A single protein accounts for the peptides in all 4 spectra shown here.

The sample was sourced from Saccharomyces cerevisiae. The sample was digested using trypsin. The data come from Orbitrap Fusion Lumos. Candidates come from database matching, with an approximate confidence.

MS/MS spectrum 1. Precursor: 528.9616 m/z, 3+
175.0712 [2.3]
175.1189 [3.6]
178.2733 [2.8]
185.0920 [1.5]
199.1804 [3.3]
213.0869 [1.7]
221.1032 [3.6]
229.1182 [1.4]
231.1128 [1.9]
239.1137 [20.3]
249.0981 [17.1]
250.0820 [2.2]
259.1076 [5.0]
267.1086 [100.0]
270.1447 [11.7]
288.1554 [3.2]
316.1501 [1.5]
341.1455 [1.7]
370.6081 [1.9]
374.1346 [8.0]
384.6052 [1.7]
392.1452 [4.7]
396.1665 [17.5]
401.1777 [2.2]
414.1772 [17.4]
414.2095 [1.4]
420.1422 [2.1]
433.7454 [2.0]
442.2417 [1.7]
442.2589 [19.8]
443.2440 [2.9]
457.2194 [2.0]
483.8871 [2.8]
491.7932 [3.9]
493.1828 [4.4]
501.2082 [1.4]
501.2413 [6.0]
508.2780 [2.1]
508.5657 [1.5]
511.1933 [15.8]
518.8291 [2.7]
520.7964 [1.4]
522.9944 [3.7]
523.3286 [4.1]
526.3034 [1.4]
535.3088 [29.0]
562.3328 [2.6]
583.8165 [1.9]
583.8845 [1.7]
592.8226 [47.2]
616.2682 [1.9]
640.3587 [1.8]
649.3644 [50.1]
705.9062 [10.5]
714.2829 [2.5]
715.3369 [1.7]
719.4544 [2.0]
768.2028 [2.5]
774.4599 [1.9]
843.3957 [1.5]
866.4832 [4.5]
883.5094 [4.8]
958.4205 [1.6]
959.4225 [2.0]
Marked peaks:
- y12^2, 649.3644
- y11^2, 592.8226
- y10^2, 535.3088
- y8^2, 442.2589
- b3-18, 270.1447
- y13^2, 705.9062
- y8, 883.5094
- y8-17, 866.4832
- y9^2, 491.7932
- y1, 175.1189
- b3, 288.1554
- b2, 175.0712
- y8-17^2, 433.7454
- y11-18^2, 583.8165
- y12-18^2, 640.3587
- int. PS, 185.0920
- int. IN(deam)S, 316.1501
- int. IN(deam), 229.1182
- y10-18^2, 526.3034
Peptide: SSIIN(deam)SVPSSPALRR (99%)

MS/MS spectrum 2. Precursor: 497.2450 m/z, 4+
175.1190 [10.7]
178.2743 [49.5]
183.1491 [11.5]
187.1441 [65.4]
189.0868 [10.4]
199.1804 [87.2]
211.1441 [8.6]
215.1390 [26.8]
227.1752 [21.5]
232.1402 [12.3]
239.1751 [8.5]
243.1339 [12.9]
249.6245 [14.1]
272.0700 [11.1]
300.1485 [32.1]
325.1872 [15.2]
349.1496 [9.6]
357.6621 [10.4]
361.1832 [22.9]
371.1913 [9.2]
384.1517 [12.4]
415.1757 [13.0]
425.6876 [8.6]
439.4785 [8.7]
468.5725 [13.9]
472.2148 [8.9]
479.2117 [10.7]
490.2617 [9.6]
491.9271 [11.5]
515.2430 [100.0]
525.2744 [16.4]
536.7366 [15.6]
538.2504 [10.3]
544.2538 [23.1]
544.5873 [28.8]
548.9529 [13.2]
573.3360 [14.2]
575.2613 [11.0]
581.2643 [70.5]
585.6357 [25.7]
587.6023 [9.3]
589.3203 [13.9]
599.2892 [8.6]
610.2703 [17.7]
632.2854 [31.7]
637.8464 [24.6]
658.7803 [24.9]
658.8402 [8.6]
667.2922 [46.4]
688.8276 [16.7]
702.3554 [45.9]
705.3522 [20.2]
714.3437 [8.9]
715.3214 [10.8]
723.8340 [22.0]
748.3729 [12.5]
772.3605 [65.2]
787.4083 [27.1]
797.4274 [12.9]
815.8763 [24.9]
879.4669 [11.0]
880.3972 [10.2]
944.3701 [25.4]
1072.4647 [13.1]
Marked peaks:
- y13^3, 515.2430
- a2, 199.1804
- y13^2, 772.3605
- y11^2, 667.2922
- y5^2, 300.1485
- y14^3 iso1, 544.5873
- int. IE-28, 215.1390
- y8, 944.3701
- y11-17^2, 658.7803
- y14^2, 815.8763
- y14^3, 544.2538
- y3, 361.1832
- y12^2, 723.8340
- b2, 227.1752
- y10^2, 610.2703
- y9^2, 536.7366
- int. PLN, 325.1872
- y4^2, 249.6245
- y9, 1072.4647
- y7^2, 415.1757
- int. IE, 243.1339
- y2, 232.1402
- int. PL-28, 183.1491
- y12-17^2, 715.3214
- y1, 175.1190
- y6^2, 357.6621
- y15^2, 880.3972
- y6-17^2, 349.1496
- y5, 599.2892
- int. PL, 211.1441
Peptide: IIESPLNFKDDDTHEGR (99%)

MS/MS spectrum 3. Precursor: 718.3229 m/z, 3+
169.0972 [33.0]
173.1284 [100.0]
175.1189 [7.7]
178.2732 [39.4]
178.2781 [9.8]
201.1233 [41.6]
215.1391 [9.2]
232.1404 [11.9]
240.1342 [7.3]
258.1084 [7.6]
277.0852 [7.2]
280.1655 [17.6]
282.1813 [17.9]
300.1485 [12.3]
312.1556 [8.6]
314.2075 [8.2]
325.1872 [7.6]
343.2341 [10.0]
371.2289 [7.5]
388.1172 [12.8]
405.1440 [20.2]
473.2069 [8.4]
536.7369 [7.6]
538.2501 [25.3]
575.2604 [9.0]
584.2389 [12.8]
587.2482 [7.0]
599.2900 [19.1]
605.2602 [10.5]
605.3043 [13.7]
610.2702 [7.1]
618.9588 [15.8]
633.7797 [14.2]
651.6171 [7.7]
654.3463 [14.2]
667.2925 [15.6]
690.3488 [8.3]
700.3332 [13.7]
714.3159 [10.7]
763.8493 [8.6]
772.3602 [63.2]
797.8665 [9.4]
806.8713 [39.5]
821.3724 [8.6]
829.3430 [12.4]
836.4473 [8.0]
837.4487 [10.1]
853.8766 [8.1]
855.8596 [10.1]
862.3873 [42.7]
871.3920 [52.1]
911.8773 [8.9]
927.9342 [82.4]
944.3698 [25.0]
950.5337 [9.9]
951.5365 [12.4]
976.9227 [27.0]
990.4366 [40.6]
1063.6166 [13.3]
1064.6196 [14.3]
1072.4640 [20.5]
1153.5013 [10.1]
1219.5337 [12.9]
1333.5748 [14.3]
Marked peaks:
- a2, 173.1284
- y16-98^2, 927.9342
- y13^2, 772.3602
- y15-98^2, 871.3920
- b2, 201.1233
- y14-98^2, 806.8713
- y16^2, 976.9227
- y8, 944.3698
- y9, 1072.4640
- y5, 599.2900
- y11^2, 667.2925
- y11, 1333.5748
- b10^2, 605.3043
- y10, 1219.5337
- y7, 829.3430
- y5^2, 300.1485
- y2, 232.1404
- y6, 714.3159
- y14^2, 855.8596
- y13-17^2, 763.8493
- b3, 314.2075
- b8-98, 836.4473
- y1, 175.1189
- y16^3, 651.6171
- int. PLN, 325.1872
- y9^2, 536.7369
- y10^2, 610.2702
Peptide: SIIES(ph)PLNFKDDDTHEGR (99%)

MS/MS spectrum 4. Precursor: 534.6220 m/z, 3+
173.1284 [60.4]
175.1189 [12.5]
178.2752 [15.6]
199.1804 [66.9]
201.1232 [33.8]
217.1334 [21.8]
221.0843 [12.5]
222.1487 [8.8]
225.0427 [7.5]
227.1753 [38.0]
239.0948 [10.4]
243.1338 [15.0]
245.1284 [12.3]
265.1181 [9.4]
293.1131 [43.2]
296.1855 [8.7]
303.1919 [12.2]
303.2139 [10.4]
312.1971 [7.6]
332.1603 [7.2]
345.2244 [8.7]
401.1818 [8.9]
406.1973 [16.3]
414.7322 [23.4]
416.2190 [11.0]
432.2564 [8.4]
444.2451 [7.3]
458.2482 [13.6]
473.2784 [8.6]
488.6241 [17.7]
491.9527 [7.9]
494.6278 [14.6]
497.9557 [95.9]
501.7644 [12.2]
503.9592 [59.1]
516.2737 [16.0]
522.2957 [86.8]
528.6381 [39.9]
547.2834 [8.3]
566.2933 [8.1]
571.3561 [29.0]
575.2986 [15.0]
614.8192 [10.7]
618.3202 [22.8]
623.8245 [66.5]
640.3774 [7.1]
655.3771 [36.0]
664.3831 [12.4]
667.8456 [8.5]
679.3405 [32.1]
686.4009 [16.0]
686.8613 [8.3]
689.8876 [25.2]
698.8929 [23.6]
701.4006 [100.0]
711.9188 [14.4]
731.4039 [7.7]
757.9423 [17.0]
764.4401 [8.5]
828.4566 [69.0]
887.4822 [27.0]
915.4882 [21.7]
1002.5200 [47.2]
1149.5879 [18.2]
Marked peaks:
- y7, 828.4566
- a2, 199.1804
- y11^2, 623.8245
- y9, 1002.5200
- b2, 227.1753
- y12-18^2, 679.3405
- y7^2, 414.7322
- y5, 618.3202
- y8, 915.4882
- y10, 1149.5879
- y10^2, 575.2986
- y8^2, 458.2482
- y1, 175.1189
- y9^2, 501.7644
- y11^3, 416.2190
- y11-18^2, 614.8192
- y2, 303.2139
- y3, 432.2564
- y4, 547.2834
- y10-18^2, 566.2933
- y6, 731.4039
- int. PFS, 332.1603
Peptide: LLEPFSSPIADEKR (99%)

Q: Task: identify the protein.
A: DNA replication regulator SLD3 (SLD3, P53135).

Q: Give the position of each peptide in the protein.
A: LLEPFSSPIADEKR (227-240), SSIINSVPSSPALRR (458-472), SIIESPLNFKDDDTHEGR (618-635), IIESPLNFKDDDTHEGR (619-635).

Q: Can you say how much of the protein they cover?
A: The coverage comes to 47 of 668 residues, or 7%.